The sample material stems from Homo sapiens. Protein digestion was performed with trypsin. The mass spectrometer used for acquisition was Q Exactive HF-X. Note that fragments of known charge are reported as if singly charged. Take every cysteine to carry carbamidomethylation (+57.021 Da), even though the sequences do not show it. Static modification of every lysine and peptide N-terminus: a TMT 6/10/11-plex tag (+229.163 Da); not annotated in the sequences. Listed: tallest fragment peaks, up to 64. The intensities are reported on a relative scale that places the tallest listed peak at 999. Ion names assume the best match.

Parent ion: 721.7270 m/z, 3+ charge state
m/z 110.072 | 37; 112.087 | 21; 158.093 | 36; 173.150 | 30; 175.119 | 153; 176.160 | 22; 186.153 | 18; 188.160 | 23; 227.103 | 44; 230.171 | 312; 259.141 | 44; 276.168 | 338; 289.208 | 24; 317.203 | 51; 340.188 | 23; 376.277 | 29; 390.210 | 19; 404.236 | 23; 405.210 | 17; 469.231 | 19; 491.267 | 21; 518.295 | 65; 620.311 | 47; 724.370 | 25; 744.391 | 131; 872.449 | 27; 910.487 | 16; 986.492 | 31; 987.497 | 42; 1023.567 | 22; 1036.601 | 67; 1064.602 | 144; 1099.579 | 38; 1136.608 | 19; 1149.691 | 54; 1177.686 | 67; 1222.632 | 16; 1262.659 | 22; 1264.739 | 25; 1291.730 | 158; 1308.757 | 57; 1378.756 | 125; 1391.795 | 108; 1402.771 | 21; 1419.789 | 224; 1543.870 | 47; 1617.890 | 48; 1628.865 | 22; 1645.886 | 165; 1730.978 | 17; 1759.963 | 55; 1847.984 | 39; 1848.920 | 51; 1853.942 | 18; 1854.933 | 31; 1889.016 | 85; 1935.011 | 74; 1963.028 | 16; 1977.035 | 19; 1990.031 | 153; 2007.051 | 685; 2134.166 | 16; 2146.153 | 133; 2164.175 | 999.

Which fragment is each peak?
[(112.09, "immonium R-NH3"), (158.09, "y1-NH3"), (175.12, "y1"), (230.17, "intact tag"), (259.14, "y2-NH3"), (276.17, "y2"), (289.21, "a1"), (317.20, "b1"), (340.19, "internal-PEL"), (404.24, "b2"), (405.21, "y3"), (469.23, "internal-PELE"), (491.27, "b3"), (518.30, "y4"), (620.31, "b4"), (744.39, "y6"), (872.45, "y7"), (986.49, "y8"), (1036.60, "a6"), (1064.60, "b6"), (1099.58, "y9"), (1149.69, "a7"), (1177.69, "b7"), (1291.73, "b8"), (1391.80, "a9"), (1402.77, "b9-NH3"), (1419.79, "b9"), (1543.87, "y11"), (1617.89, "a11"), (1628.87, "b11-NH3"), (1645.89, "b11")]

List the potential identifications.
SSSESKINQPELETR (high)

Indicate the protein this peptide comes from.
N-acetyltransferase ESCO1 (ESCO1, Q5FWF5), residues 51 to 65.

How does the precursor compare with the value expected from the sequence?
Theoretical m/z 721.7268; mass error +0.3 ppm.

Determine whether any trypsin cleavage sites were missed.
The chain stayed uncut after K6, which makes 1.

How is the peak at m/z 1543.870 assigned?
Assignment for m/z 1543.870: y11, i.e. the last 11 residues (SKINQPELETR), charge 1+.